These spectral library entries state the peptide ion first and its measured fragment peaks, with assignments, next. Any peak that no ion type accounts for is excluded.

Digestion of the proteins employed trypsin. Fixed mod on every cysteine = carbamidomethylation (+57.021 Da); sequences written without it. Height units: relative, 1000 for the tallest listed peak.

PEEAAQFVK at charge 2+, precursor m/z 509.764
mz:101.071 int:138 <immonium Q>
mz:102.055 int:263 <immonium E>
mz:120.081 int:590 <immonium F>
mz:129.102 int:860 <y_1-H2O>
mz:130.086 int:500 <y_1-NH3>
mz:147.113 int:964 <y_1>
mz:199.107 int:1000 <a_2>
mz:227.102 int:626 <b_2>
mz:246.181 int:284 <y_2>
mz:271.139 int:183 <internal-AAQ>
mz:356.144 int:299 <b_3>
mz:393.249 int:221 <y_3>
mz:400.182 int:128 <internal-EAAQ>
mz:418.208 int:119 <internal-AAQF>
mz:427.182 int:144 <b_4>
mz:498.220 int:149 <b_5>
mz:592.345 int:240 <y_5>
mz:626.275 int:249 <b_6>
mz:663.382 int:323 <y_6>
mz:774.414 int:140 <y_7-H2O>
mz:792.425 int:649 <y_7>
mz:921.467 int:760 <y_8>
Confidence: 0.99

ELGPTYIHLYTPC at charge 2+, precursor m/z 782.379
mz:110.071 int:23 <immonium H>
mz:133.043 int:15 <immonium C(cam)>
mz:136.076 int:35 <immonium Y>
mz:155.081 int:14 <internal-GP>
mz:171.112 int:16 <internal-LG>
mz:179.048 int:269 <y_1>
mz:199.108 int:22 <internal-PT>
mz:215.139 int:158 <a_2>
mz:223.155 int:14 <internal-IH-CO>
mz:225.123 int:57 <b_2-H2O>
mz:238.118 int:16 <internal-GPT-H2O>
mz:243.134 int:30 <b_2>
mz:251.149 int:50 <internal-IH>
mz:256.129 int:16 <internal-GPT>
mz:276.101 int:1000 <y_2>
mz:364.232 int:22 <internal-IHL>
mz:377.148 int:91 <y_3>
mz:414.211 int:24 <internal-YIH>
mz:480.244 int:29 <b_5-H2O>
mz:515.260 int:34 <internal-TYIH>
mz:527.296 int:17 <internal-YIHL>
mz:612.314 int:14 <internal-PTYIH>
mz:643.306 int:30 <b_6-H2O>
mz:725.398 int:22 <internal-PTYIHL>
mz:756.391 int:15 <b_7-H2O>
mz:790.354 int:18 <y_6>
mz:883.465 int:17 <a_8>
mz:893.449 int:71 <b_8-H2O>
mz:911.459 int:50 <b_8>
mz:996.549 int:23 <a_9>
mz:1006.534 int:55 <b_9-H2O>
mz:1024.543 int:56 <b_9>
mz:1159.610 int:21 <a_10>
mz:1169.597 int:42 <b_10-H2O>
mz:1187.607 int:51 <b_10>
mz:1270.644 int:71 <b_11-H2O>
mz:1288.652 int:53 <b_11>
mz:1321.618 int:28 <y_11>
Confidence: 0.99

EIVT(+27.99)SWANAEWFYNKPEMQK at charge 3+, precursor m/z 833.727
mz:102.055 int:80 <a_1>
mz:120.081 int:95 <immonium F>
mz:129.102 int:107 <y_1-H2O>
mz:136.076 int:112 <immonium Y>
mz:147.113 int:72 <y_1>
mz:159.092 int:268 <immonium W>
mz:186.087 int:75 <internal-AN>
mz:201.123 int:289 <internal-VT(+27.99)-CO>
mz:215.139 int:1000 <a_2>
mz:225.123 int:107 <b_2-H2O>
mz:229.118 int:447 <internal-VT(+27.99)>
mz:243.134 int:482 <b_2>
mz:246.123 int:66 <internal-SW-CO>
mz:257.125 int:48 <internal-ANA>
mz:258.144 int:51 <y_2-NH3>
mz:274.118 int:94 <internal-SW>
mz:275.171 int:58 <y_2>
mz:298.139 int:58 <internal-VT(+27.99)S-H2O>
mz:315.129 int:60 <internal-NAE>
mz:316.150 int:78 <internal-VT(+27.99)S>
mz:324.191 int:186 <b_3-H2O>
mz:342.202 int:91 <b_3>
mz:406.210 int:120 <y_3>
mz:540.268 int:48 <b_5-H2O>
mz:632.306 int:454 <y_5>
mz:685.831 int:62 <y_10^2+>
mz:760.401 int:124 <y_6>
mz:785.868 int:72 <y_12^2+>
mz:842.891 int:146 <y_13^2+>
mz:874.444 int:158 <y_7>
mz:878.410 int:238 <y_14^2+>
mz:971.447 int:78 <y_15^2+>
mz:971.952 int:130 <y_15^2+ iso1>
mz:1014.965 int:172 <y_16^2+>
mz:1037.506 int:277 <y_8>
mz:1070.484 int:44 <y_17-H2O^2+>
mz:1070.979 int:72 <y_17-NH3^2+>
mz:1079.481 int:104 <y_17^2+>
mz:1129.020 int:85 <y_18^2+>
mz:1184.575 int:233 <y_9>
mz:1370.655 int:199 <y_10>
mz:1499.699 int:114 <y_11>
mz:1570.730 int:67 <y_12>
mz:1684.776 int:59 <y_13>
Confidence: 0.85